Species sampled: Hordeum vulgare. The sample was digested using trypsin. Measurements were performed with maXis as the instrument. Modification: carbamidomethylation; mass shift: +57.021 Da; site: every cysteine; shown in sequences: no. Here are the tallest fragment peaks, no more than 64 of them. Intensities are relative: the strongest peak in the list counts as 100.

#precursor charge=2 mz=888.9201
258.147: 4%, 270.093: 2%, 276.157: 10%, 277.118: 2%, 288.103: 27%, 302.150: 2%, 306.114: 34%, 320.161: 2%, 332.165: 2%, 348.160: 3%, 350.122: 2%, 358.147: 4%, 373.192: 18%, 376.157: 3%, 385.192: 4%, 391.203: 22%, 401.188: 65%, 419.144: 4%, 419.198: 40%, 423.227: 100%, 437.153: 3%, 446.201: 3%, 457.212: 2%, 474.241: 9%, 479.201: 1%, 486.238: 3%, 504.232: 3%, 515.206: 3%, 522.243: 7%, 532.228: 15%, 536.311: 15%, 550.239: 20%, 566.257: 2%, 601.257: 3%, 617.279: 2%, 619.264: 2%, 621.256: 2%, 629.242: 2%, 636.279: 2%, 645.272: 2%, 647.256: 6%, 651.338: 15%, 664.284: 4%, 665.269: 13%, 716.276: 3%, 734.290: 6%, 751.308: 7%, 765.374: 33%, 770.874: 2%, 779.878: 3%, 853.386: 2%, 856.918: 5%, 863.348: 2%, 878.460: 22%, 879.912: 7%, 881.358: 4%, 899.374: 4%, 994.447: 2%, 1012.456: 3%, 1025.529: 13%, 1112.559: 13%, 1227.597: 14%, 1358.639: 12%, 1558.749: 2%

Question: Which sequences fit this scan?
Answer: AM(ox)SIMN(deam)SFINDIFEK [99%]

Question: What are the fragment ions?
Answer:
m/z 258.147: y2-H2O
m/z 276.157: y2
m/z 277.118: int(FE)
m/z 288.103: b3-H2O
m/z 306.114: b3
m/z 332.165: int(SIM)
m/z 348.160: int(M(ox)SI)
m/z 391.203: a4
m/z 401.188: b4-H2O
m/z 419.198: b4
m/z 423.227: y3
m/z 479.201: int(M(ox)SIM)
m/z 486.238: b5-CH4SO
m/z 522.243: a5
m/z 532.228: b5-H2O
m/z 536.311: y4
m/z 550.239: b5
m/z 647.256: b6-H2O
m/z 651.338: y5
m/z 665.269: b6
m/z 734.290: b7-H2O
m/z 765.374: y6
m/z 770.874: y13-H2O 2+
m/z 779.878: y13 2+
m/z 853.386: y14 2+
m/z 856.918: prec-CH4SO 2+
m/z 878.460: y7
m/z 879.912: prec-H2O 2+
m/z 881.358: b8-H2O
m/z 899.374: b8
m/z 994.447: b9-H2O
m/z 1012.456: b9
m/z 1025.529: y8
m/z 1112.559: y9
m/z 1227.597: y10
m/z 1358.639: y11
m/z 1558.749: y13

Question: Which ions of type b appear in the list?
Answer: b3, b4, b5, b6, b8 and b9.